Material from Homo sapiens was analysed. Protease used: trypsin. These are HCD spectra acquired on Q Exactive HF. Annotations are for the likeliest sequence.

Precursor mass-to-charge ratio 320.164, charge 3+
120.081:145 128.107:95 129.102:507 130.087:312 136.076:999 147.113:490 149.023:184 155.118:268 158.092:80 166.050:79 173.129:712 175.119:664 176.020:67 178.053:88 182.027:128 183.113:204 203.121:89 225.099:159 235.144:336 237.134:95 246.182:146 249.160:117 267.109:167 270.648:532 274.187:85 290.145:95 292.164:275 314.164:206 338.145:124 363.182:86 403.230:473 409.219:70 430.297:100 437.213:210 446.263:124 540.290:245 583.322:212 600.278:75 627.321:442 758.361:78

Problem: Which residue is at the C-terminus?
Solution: Arginine (R)

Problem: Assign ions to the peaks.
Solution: y1 +R = 175.12; y2 +D = 290.15; y3 +L = 403.23; y4 +H = 540.29; y4++ = 270.65; y5 +S = 627.32; y5++ = 314.16; y6 +M = 758.36; y1-NH3 = 158.09; b2-H2O = 183.11; a2 = 173.13

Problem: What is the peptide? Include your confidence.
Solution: TVMSHLDR, 0.99

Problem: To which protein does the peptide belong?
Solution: N-acetyltaurine hydrolase (PTER, Q96BW5), residues 226 to 233.

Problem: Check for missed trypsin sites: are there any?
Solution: None present.

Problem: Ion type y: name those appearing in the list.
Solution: y1, y2, y3, y4, y5 and y6.

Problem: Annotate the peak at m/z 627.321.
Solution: Ion: y5. m/z: 627.321. Corresponds to the last 5 residues (SHLDR), charge 1+.